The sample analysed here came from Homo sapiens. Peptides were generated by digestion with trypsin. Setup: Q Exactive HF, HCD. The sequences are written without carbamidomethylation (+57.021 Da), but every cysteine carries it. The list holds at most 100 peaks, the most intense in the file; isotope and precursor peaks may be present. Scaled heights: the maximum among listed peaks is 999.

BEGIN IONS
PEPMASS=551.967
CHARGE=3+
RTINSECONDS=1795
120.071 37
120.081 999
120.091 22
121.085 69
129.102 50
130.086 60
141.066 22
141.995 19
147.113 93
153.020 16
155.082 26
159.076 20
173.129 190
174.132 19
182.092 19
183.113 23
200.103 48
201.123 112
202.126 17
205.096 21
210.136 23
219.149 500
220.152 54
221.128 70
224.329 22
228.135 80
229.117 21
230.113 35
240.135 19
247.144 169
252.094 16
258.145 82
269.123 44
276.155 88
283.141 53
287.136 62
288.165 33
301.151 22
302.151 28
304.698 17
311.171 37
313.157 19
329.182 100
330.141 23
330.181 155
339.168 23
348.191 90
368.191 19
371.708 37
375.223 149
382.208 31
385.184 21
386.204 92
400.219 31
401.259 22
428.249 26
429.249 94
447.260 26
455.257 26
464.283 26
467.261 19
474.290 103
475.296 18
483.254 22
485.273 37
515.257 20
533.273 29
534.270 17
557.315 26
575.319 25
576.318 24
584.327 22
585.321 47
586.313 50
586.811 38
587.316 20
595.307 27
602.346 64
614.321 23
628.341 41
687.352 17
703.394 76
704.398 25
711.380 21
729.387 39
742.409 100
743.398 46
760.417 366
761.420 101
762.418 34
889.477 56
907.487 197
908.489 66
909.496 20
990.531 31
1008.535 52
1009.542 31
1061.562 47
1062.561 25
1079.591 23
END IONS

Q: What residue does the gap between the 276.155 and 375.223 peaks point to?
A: The spacing of 99.068 matches valine (V), whose residue mass is 99.068.

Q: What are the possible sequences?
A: FVTVQATFGTQVVEK (0.99)

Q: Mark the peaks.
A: immonium F at 120.081, a2 at 219.149, y7 at 760.417, y8 at 907.487, internal VT-28 at 173.129, b2 at 247.144, b3-18 at 330.181, y3 at 375.223, internal VT at 201.123, y4 at 474.290, y7 M+1 at 761.420, y7-18 at 742.409, internal TVQ at 329.182, b4-18 at 429.249, y1 at 147.113, internal GTQV at 386.204, b3 at 348.191, y2 at 276.155, y2-18 at 258.145, internal VQ at 228.135, y6 at 703.394, immonium F M+1 at 121.085, y8 M+1 at 908.489, y5 at 602.346, internal GTQ at 287.136, y1-17 at 130.086, y8-18 at 889.477, a2 M+1 at 220.152, internal QAT-18 at 283.141, y9 at 1008.535, y1-18 at 129.102, internal QA at 200.103, y5-17 at 585.321, y10-18 at 1061.562, y7-17 at 743.398, internal GTQ-18 at 269.123, b6-18 at 628.341, b7-18 at 729.387, y7-18^2+ at 371.708, internal TVQ-18 at 311.171, internal TQ at 230.113, y7 M+2 at 762.418, internal TVQA at 400.219, y9-18 at 990.531, y9 M+1 at 1009.542, y11-18^2+ at 595.307, b4 at 447.260, internal VTVQ at 428.249, y6 M+1 at 704.398, b5 at 575.319, y10-18 M+1 at 1062.561, internal VT-18 at 183.113, internal QAT at 301.151, internal GT-18 at 141.066, internal FG at 205.096, internal VE at 229.117, y8 M+2 at 909.496, internal GT at 159.076, internal VT-28 M+1 at 174.132, y4 M+1 at 475.296, internal VT M+1 at 202.126

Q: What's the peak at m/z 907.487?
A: m/z 907.487: y8, the last 8 residues (FGTQVVEK), charge 1+.